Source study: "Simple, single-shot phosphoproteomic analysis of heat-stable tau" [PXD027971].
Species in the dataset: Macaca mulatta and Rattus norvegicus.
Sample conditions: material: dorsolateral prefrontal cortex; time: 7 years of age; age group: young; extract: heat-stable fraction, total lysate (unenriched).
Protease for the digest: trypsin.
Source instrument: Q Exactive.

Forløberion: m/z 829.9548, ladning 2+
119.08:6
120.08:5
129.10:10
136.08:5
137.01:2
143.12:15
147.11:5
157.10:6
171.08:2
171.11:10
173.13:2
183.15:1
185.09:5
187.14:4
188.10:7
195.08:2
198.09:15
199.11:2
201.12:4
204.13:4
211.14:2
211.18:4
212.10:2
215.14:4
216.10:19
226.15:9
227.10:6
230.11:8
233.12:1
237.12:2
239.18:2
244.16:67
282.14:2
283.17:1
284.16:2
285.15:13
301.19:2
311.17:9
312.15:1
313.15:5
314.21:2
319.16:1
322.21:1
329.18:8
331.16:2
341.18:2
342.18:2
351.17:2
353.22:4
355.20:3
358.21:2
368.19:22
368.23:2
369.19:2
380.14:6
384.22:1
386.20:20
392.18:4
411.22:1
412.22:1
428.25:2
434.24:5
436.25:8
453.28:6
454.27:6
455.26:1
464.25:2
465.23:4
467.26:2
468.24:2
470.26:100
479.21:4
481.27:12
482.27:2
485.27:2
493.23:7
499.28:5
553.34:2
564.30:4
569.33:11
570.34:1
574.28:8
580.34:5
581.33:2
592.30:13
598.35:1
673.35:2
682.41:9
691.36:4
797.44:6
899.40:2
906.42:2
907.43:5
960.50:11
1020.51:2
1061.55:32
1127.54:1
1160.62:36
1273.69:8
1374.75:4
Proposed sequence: GINTLVTYDLVPEPK
Reliability: 0.99
Mods: none
Precursor mass error: +1.4 ppm
Bond coverage: 12 of 14
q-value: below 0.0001
Observed mass: 1657.895 Da
Assigned peaks: 470.26 y4, 244.16 y2, 1160.62 y10, 1061.55 y9, 368.19 b4-H2O, 386.20 b4, 216.10 int(NT), 198.09 int(NT-H2O), 143.12 a2, 285.15 b3, 481.27 b5-H2O, 569.33 y5, 960.50 y8, 171.11 b2, 129.10 y1-H2O, 311.17 int(INT-H2O), 226.15 y2-H2O, 682.41 y6, 1273.69 y11, 329.18 int(INT), 493.23 int(TYDL), 188.10 int(NT-CO), 797.44 y7, 380.14 int(TYD), 227.10 int(PE), 580.34 b6-H2O, 499.28 b5, 147.11 y1, 136.08 immonium Y, 215.14 int(TL), 201.12 int(VT), 392.18 int(YDL), 479.21 int(VTYD), 1374.75 y12, 187.14 int(TL-CO), 355.20 y3-H2O, 358.21 a4, 428.25 int(NTLV), 581.33 b6-NH3, 173.13 int(VT-CO), 199.11 int(PE-CO), 314.21 int(TLV), 598.35 b6